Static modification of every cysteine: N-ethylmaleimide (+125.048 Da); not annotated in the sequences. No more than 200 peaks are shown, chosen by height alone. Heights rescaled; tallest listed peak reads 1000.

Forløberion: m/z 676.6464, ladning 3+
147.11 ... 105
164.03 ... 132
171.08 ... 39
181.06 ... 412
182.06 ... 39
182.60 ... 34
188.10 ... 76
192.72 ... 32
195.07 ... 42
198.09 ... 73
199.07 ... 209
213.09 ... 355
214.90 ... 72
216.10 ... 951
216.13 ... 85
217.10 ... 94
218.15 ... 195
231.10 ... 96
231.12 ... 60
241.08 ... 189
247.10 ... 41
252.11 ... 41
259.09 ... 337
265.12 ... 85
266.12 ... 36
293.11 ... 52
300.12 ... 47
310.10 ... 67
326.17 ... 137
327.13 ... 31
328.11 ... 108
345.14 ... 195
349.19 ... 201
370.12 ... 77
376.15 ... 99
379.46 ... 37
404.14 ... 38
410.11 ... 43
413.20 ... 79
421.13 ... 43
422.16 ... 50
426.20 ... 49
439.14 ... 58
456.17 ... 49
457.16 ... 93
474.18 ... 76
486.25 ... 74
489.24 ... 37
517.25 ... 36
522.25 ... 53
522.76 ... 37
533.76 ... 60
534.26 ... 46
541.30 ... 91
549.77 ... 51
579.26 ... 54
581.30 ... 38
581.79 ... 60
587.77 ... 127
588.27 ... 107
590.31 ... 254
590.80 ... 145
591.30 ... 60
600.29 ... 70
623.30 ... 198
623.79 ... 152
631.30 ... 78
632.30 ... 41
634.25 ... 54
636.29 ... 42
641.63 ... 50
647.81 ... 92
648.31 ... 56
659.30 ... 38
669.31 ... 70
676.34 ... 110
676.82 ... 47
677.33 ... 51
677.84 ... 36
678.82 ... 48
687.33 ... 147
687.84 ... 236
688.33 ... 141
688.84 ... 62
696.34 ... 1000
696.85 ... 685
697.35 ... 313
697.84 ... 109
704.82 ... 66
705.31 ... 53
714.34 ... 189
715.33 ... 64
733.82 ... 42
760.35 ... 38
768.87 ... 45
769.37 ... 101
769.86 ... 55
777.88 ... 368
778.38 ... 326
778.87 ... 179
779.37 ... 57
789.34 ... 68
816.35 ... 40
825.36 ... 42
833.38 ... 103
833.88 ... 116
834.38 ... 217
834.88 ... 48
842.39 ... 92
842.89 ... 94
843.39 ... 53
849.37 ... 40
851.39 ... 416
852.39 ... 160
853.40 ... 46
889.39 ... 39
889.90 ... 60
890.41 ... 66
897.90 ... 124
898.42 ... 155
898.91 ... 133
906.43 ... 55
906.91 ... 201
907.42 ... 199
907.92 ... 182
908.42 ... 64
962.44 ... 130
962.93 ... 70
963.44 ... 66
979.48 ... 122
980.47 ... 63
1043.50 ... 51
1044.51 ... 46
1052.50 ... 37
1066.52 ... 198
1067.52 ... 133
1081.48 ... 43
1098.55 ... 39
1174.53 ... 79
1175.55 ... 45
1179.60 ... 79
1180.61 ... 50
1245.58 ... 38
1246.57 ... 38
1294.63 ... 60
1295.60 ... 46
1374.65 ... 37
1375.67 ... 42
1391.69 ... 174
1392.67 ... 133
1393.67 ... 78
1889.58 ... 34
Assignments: {"147.11": "y(1)", "218.15": "y(2)", "349.19": "y(3)", "486.25": "y(4)", "600.29": "y(5)", "714.34": "y(6)", "851.39": "y(7)", "426.20": "y(7)++", "979.48": "y(8)", "1066.52": "y(9)", "533.76": "y(9)++", "1179.60": "y(10)", "590.31": "y(10)++", "1294.63": "y(11)", "647.81": "y(11)++", "1391.69": "y(12)", "696.34": "y(12)++", "777.88": "y(13)++", "842.39": "y(14)++", "906.91": "y(15)++", "216.10": "b(2)", "345.14": "b(3)", "474.18": "b(4)", "834.38": "y(7)-NH3", "581.30": "y(10)-H2O++", "581.79": "y(10)-NH3++", "1374.65": "y(12)-NH3", "687.33": "y(12)-H2O++", "687.84": "y(12)-NH3++", "768.87": "y(13)-H2O++", "769.37": "y(13)-NH3++", "833.38": "y(14)-H2O++", "833.88": "y(14)-NH3++", "897.90": "y(15)-H2O++", "898.42": "y(15)-NH3++", "962.44": "y(16)-NH3++", "198.09": "b(2)-H2O", "199.07": "b(2)-NH3", "327.13": "b(3)-H2O", "328.11": "b(3)-NH3", "456.17": "b(4)-H2O", "457.16": "b(4)-NH3", "188.10": "a(2)", "213.09": "int PD", "216.13": "int SK", "231.10": "int EE-CO", "241.08": "int EE-H2O", "252.11": "int HN", "259.09": "int EE", "265.12": "int EY-CO", "293.11": "int EY", "326.17": "int PDL", "376.15": "int YPD", "404.14": "int EEY-H2O", "413.20": "int PDLS", "422.16": "int EEY", "489.24": "int YPDL", "541.30": "int PDLSK", "217.10": "b(2) M+1", "266.12": "int EY-CO M+1", "534.26": "y(9)++ M+1", "590.80": "y(10)++ M+1", "591.30": "y(10)++ M+2", "648.31": "y(11)++ M+1", "696.85": "y(12)++ M+1", "697.35": "y(12)++ M+2", "697.84": "y(12)++ M+3", "778.38": "y(13)++ M+1", "778.87": "y(13)++ M+2", "779.37": "y(13)++ M+3", "842.89": "y(14)++ M+1", "843.39": "y(14)++ M+2", "852.39": "y(7) M+1", "853.40": "y(7) M+2", "898.91": "y(15)-NH3++ M+1", "907.42": "y(15)++ M+1", "907.92": "y(15)++ M+2", "908.42": "y(15)++ M+3", "980.47": "y(8) M+1", "1067.52": "y(9) M+1", "1180.61": "y(10) M+1"}
Candidate sequences:
* SQEEYPDLSKHNNHMAK | 99%
Chemical formula: C85H130N26O30S
Calculated monoisotopic mass: 2026.9167 Da
Mass error: +0.3 ppm
Protein: Creatine kinase M-type (Ckm, A6J8N1)
Residues: 16-32
Order not shown by the fragments: S1-Q2

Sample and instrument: Sample species: Rattus norvegicus. Conditions of this sample: material: cardiac mitochondria; treatment: ex vivo ischemia-reperfusion; medium: hyperglycemic Krebs-Henseleit buffer. Proteolysis was carried out with trypsin. What were the spectra measured on? Q Exactive HF.